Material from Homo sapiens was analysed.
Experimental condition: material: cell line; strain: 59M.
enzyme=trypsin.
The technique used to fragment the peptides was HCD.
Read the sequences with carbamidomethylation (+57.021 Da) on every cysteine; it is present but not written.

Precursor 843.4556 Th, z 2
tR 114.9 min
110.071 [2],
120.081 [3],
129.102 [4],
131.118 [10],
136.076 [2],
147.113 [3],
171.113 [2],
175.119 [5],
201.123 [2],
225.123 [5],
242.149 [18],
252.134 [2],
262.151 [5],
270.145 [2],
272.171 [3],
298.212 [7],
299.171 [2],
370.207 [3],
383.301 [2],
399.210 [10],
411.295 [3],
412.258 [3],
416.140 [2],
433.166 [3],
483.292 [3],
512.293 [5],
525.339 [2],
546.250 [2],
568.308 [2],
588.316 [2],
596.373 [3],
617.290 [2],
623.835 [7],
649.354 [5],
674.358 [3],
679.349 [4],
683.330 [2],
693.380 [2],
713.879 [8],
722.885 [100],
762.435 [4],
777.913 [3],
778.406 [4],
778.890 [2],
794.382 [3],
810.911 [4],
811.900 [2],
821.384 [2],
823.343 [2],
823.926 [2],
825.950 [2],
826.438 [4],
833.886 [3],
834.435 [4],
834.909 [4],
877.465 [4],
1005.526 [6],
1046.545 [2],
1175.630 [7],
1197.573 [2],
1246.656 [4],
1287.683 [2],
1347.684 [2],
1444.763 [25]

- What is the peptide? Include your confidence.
  LQPTAGLQDLHIHSR 99%

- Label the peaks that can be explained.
  722.885 is y13^2+; 1444.763 is y13; 242.149 is b2; 399.210 is y3; 713.879 is y13-H2O^2+; 1175.630 is y10; 623.835 is y11^2+; 1005.526 is y8; 175.119 is y1; 225.123 is b2-NH3; 649.354 is y5; 512.293 is y4; 262.151 is y2; 1246.656 is y11; 778.406 is y14-NH3^2+; 762.435 is y6; 877.465 is y7; 674.358 is y12^2+; 777.913 is y14-H2O^2+; 370.207 is internal AGLQ; 299.171 is internal GLQ; 110.071 is imm(H); 568.308 is b6; 171.113 is internal GL; 588.316 is y10^2+; 252.134 is internal PTA-H2O; 270.145 is internal PTA

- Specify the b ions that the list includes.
  b2 and b6.

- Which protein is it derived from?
  Adhesion G-protein coupled receptor G1 (ADGRG1, Q9Y653), residues 240 to 254.

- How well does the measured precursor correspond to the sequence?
  Theoretical m/z = 843.4577, thus error = -2.5 ppm.

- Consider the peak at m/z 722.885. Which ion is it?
  Identity of m/z 722.885: y13^2+ - the last 13 residues (PTAGLQDLHIHSR), charge 2+.